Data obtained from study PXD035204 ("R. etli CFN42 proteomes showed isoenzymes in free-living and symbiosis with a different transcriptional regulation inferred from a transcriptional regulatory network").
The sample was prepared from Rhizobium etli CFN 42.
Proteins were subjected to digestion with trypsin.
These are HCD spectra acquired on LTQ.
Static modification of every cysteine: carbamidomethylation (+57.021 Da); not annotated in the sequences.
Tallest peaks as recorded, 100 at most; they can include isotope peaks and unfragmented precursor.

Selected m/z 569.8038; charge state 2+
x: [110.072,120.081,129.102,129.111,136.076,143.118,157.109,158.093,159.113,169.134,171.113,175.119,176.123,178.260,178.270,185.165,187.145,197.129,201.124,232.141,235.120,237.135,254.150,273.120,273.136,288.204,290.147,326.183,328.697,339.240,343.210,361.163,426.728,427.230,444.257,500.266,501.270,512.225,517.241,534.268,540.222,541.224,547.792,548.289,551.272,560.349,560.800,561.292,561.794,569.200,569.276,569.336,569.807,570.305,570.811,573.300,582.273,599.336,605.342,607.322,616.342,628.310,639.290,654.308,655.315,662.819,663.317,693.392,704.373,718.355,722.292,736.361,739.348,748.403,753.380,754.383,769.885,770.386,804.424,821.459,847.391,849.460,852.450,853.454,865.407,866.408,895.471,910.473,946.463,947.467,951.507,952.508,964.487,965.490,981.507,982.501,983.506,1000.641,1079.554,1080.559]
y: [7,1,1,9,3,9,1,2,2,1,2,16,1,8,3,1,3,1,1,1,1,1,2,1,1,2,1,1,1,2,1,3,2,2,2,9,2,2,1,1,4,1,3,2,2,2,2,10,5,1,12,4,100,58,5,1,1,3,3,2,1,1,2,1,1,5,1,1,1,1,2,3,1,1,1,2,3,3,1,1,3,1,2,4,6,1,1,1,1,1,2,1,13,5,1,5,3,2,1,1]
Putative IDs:
  RSFITPFDR (very strong, 99%)
Modifications: none | Theoretical neutral mass: 1137.5931 Da | Bonds covered: 6 of 8 | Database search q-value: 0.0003 | Observed mass: 1137.593 Da
Annotation: y1 = 175.119; y2 = 290.147; y4 = 534.268; y6 = 748.403; y7 = 895.471; y8 = 982.501; b5 = 605.342; b7 = 849.460; b8 = 964.487; y1-H2O = 157.109; y1-NH3 = 158.093; y2-NH3 = 273.120; y4-NH3 = 517.241; b8-NH3 = 947.467; precursor-H2O²⁺ = 560.800; precursor-NH3²⁺ = 561.292; precursor²⁺ = 569.807; immonium F = 120.081; y1 isotope = 176.123; precursor-NH3²⁺ isotope = 561.794; precursor²⁺ isotope = 570.305; precursor²⁺ 2nd isotope = 570.811; b8 isotope = 965.490; y8 isotope = 983.506